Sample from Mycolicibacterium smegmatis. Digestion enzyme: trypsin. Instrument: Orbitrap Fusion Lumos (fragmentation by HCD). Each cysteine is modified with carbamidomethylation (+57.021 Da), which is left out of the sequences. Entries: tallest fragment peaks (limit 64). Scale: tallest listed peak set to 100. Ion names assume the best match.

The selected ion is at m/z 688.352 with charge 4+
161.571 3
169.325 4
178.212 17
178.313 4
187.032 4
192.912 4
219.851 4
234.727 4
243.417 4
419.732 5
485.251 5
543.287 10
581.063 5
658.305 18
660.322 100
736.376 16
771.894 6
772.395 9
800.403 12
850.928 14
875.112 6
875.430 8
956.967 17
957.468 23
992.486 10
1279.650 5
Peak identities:
543.29,y9^2+
736.38,y13^2+
771.89,y14^2+ +A
800.40,y15^2+ +G
850.93,y16^2+ +T
956.97,y18^2+ +PD
992.49,y19^2+ +A
419.73,b8^2+
1279.65,b13
772.40,y14^2+ 13C
957.47,y18^2+ 13C
Best candidate: KTVAVHMAPDTGAVTGEPEVVRDNTR
Estimated probability: 90%
Mods: none
Formula: C115H192N36O40S
Backbone bonds with an ion: 7 of 25
Neutral mass: 2749.379 Da